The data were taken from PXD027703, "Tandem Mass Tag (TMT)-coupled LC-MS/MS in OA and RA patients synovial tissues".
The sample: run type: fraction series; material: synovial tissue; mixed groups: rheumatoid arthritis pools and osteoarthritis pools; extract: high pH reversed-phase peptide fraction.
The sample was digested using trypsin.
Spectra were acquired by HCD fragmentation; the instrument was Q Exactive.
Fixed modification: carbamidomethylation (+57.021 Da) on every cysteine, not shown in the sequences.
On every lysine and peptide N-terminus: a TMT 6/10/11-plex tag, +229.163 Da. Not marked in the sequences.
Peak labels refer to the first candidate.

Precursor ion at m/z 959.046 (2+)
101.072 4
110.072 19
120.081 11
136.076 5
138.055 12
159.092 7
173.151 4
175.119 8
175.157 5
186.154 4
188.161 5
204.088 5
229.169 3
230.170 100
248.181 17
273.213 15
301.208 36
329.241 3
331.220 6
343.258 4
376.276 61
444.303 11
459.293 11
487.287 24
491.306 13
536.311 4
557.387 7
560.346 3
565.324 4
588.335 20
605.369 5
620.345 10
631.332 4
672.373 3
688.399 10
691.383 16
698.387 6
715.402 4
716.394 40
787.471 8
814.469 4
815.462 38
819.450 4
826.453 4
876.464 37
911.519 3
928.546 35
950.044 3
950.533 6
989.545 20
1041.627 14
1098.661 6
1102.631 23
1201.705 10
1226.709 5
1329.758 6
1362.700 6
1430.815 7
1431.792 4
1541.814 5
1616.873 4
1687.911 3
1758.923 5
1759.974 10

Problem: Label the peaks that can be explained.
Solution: immonium Q (101.072), immonium W (159.092), cleaved tag (230.170), a1 (273.213), b1 (301.208), y1 (376.276), a2 (459.293), b2 (487.287), y2 (491.306), a3 (560.346), b3 (588.335), y3 (620.345), a4 (688.399), y4 (691.383), b4-H2O (698.387), b4 (716.394), a5 (787.471), b5 (815.462), y6 (876.464), b6-NH3 (911.519), b6 (928.546), precursor-H2O++ (950.044), precursor-NH3++ (950.533), y7 (989.545), b7 (1041.627), b8 (1098.661), y8 (1102.631), y9 (1201.705), b9 (1226.709), y10 (1329.758), y11 (1430.815), b12 (1541.814), y12 (1616.873)

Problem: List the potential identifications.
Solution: AWTQVLLGQAEDK 99%

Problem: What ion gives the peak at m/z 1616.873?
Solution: Peak m/z 1616.873 -> y12: the last 12 residues (WTQVLLGQAEDK), charge 1+.

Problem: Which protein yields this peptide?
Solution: Cytoplasmic dynein 1 heavy chain 1 (DYNC1H1, Q14204), residues 921 to 933.